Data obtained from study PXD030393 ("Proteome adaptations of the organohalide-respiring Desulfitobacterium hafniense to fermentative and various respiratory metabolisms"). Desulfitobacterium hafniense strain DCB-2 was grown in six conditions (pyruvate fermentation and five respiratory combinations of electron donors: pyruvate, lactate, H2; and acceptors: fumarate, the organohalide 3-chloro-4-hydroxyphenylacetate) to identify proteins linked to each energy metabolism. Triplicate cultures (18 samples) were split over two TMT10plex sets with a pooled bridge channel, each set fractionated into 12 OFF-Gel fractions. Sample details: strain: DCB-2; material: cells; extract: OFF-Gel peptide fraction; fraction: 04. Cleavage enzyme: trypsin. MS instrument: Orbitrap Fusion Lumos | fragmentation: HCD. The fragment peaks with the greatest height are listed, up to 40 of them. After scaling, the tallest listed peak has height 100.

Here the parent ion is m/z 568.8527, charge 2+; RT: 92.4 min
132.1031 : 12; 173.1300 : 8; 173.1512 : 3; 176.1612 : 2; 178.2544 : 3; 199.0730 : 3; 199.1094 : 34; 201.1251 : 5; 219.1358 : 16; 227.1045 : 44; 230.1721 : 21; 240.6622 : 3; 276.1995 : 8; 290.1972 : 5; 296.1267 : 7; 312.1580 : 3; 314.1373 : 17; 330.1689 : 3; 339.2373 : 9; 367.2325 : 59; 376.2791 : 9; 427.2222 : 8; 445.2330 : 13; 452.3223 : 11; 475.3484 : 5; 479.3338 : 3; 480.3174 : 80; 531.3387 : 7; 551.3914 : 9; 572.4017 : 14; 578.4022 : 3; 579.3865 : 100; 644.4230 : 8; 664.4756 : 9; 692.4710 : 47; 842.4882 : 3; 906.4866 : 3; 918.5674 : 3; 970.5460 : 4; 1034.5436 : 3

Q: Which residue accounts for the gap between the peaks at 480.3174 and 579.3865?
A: For a gap of 99.0691, the match is valine (V), with residue mass 99.0684.

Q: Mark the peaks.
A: y1 +L (132.1031); y2 +S (219.1358); y4 +PE (445.2330); b1 +(tmt)-H (367.2325); b2 +I (480.3174); b3 +V (579.3865); b4 +I (692.4710); b6 +PE (918.5674); y2-H2O (201.1251); y3-H2O (330.1689); y4-H2O (427.2222); a1 (339.2373); a2 (452.3223); a3 (551.3914); a4 (664.4756); internal PE-CO (199.1094); internal PE (227.1045); internal PES-H2O (296.1267); internal PES (314.1373); intact tag (230.1721)

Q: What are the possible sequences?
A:
1. (tmt)-HIVIPESL (firm, 99%)

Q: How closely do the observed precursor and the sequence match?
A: The calculated value is m/z 568.8475, and the resulting error is +9.2 ppm.

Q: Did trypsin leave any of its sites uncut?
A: The peptide contains none.

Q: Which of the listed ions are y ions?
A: y1, y2 and y4.

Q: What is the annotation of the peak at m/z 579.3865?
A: At m/z 579.3865 the ion is b3, which denotes the first 3 residues (HIV), charge 1+.